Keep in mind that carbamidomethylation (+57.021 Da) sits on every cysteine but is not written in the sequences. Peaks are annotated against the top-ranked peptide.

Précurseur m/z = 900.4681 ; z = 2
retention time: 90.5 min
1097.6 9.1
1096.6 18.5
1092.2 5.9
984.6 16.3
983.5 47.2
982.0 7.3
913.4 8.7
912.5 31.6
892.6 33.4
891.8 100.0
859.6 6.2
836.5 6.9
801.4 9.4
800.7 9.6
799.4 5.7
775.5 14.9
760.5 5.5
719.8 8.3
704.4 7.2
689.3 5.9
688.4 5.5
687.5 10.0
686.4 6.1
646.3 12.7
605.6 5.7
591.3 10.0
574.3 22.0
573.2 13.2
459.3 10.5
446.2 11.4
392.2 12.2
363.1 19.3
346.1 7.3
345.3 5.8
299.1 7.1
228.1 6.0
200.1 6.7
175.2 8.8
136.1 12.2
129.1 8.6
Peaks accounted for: 136.1: immonium Y, 175.2: y1, 200.1: b2, 346.1: b3-NH3, 363.1: b3, 446.2: y4, 459.3: b4-NH3, 573.2: b5-H2O, 574.3: b5-NH3, 591.3: b5, 605.6: y11++, 646.3: y6, 686.4: b6-H2O, 687.5: b6-NH3, 688.4: b6-NH3 iso1, 704.4: b6, 775.5: y7, 799.4: b7-H2O, 836.5: y15++, 891.8: precursor-H2O++, 912.5: y8, 913.4: y8 iso1, 983.5: y9, 984.6: y9 iso1, 1096.6: y10, 1097.6: y10 iso1
Peptide candidates:
  QAYLDLIAHEAETAVR, secure
Mods: none
Elemental formula: C79H126N22O26
Precursor mass error: +0.2 ppm
Share of listed intensity explained: 76%
Protein: Phosphogluconate dehydratase (edd, A0A7Y7UPC5)

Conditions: Species in the dataset: Rhizobium sp. Leaf68 and Sphingomonas sp. Leaf257. Protease for the digest: trypsin. How were the spectra acquired? On Orbitrap Fusion, using HCD. Fragment masses are of low resolution, good to about 0.5 m/z.